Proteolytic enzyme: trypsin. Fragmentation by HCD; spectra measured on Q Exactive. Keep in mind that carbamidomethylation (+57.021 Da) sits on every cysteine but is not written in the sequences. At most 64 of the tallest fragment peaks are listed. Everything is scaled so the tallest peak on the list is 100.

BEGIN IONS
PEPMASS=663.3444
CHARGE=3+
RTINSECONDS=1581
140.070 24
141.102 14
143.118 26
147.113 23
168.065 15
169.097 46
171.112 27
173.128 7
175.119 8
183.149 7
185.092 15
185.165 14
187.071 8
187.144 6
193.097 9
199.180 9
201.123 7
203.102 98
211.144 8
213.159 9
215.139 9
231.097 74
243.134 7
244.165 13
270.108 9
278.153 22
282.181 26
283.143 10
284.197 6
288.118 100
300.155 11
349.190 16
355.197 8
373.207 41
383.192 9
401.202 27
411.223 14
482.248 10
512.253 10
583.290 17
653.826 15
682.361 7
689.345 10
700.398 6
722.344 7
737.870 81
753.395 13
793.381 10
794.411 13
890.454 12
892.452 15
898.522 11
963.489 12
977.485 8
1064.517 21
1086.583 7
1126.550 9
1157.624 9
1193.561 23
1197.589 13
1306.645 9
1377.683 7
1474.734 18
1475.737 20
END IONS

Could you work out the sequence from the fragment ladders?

The precursor ion at m/z 663.3444 carries charge 3+, so its neutral mass is 1987.011 Da.

Take water plus a proton (19.018) as the start and read the y series from the C-terminus:
y1 147.113: +128.095 = K
y2 278.153: +131.040 = M
y3 349.190: +71.037 = A
y4 512.253: +163.063 = Y
y5 583.290: +71.037 = A
y6 682.361: +99.071 = V
y7 753.395: +71.034 = A
y8 890.454: +137.059 = H
y9 977.485: +87.031 = S
y10 1064.517: +87.032 = S
y11 1193.561: +129.044 = E
y13 1377.683: +184.122 = possibly A + L/I
y14 1474.734: +97.051 = P
Whole peptide (MH+) minus the last y ion: 513.28 = residues left unassigned

b series | from N-terminus | start H+ (1.007):
b2 231.097: +230.090 = possibly E + T, or M + V
b3 288.118: +57.021 = G
b4 401.202: +113.084 = L/I

Joining the ladders at b 401.202 and y 1474.734: 113.09 = L/I

These singly charged ions give only part of the sequence: {230.090}GLLP{184.122}ESSHAVAYAMK. Read L as L or I.

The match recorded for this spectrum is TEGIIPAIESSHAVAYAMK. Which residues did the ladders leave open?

- TE: calculated 230.090, observed 230.090
- AI: calculated 184.121, observed 184.122
The peptide's calculated mass is 1987.008 Da.

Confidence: very strong
Annotated peaks: y_1 (147.113), y_2 (278.153), y_3 (349.190), y_4 (512.253), y_5 (583.290), y_6 (682.361), y_7 (753.395), y_8 (890.454), y_9 (977.485), y_10 (1064.517), y_11 (1193.561), y_13 (1377.683), y_13^2 (689.345), y_14 (1474.734), y_14^2 (737.870), y_15^2 (794.411), b_2 (231.097), b_3 (288.118), b_4 (401.202), b_3-H2O (270.108), b_4-H2O (383.192), a_2 (203.102), a_4 (373.207), PA-CO internal (141.102), GI-CO internal (143.118), PA internal (169.097), GI internal (171.112), IP-CO internal (183.149), EG internal (187.071), IP internal (211.144), IE-CO internal (215.139), IE internal (243.134), IPA internal (282.181), GII internal (284.197), EGI internal (300.155), PAIE internal (411.223), y_14 isotope (1475.737)